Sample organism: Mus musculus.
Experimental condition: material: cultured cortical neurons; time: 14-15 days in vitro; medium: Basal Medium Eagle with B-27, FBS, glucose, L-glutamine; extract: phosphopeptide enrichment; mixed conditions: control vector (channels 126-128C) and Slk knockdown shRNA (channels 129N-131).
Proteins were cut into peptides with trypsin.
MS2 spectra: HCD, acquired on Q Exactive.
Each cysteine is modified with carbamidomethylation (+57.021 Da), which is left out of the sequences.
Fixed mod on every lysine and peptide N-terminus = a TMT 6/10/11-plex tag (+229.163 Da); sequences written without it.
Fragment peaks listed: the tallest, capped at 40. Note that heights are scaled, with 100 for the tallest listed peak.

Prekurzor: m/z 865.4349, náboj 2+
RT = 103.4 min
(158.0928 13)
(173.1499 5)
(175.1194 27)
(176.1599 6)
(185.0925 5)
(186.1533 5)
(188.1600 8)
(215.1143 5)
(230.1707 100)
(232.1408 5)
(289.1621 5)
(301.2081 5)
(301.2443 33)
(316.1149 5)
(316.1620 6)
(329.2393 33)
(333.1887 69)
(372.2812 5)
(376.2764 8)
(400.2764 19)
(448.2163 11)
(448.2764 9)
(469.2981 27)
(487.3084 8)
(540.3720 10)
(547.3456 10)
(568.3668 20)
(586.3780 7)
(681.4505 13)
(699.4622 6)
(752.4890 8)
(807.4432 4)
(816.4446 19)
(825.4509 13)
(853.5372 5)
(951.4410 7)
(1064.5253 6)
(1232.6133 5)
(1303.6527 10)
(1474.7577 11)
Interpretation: VAS(ph)VLATTTEDTGR, 99%
Mods: phosphorylation on S3
Calculated mass: 1728.8498 Da
Mass error: +3.1 ppm
Share of listed intensity explained: 78%
From protein: Lysine-specific demethylase 4B (Kdm4b, Q91VY5)
Residues: 1051-1064
Measured neutral mass: 1728.855 Da
Order not shown by the fragments: S3-V4, A6-E10
Peak assignments:
(158.0928 13) y1-NH3
(173.1499 5) ?
(175.1194 27) y1
(176.1599 6) ?
(185.0925 5) ?
(186.1533 5) ?
(188.1600 8) ?
(215.1143 5) y2-NH3
(230.1707 100) intact tag
(232.1408 5) y2
(289.1621 5) ?
(301.2081 5) ?
(301.2443 33) a1
(316.1149 5) ?
(316.1620 6) y3-NH3
(329.2393 33) b1
(333.1887 69) y3
(372.2812 5) a2
(376.2764 8) ?
(400.2764 19) b2
(448.2163 11) y4
(448.2764 9) ?
(469.2981 27) b3-H3PO4
(487.3084 8) ?
(540.3720 10) ?
(547.3456 10) ?
(568.3668 20) b4-H3PO4
(586.3780 7) ?
(681.4505 13) b5-H3PO4
(699.4622 6) ?
(752.4890 8) b6-H3PO4
(807.4432 4) ?
(816.4446 19) prec-H3PO4++
(825.4509 13) ?
(853.5372 5) b7-H3PO4
(951.4410 7) y9
(1064.5253 6) y10
(1232.6133 5) y12-H3PO4
(1303.6527 10) y13-H3PO4
(1474.7577 11) ?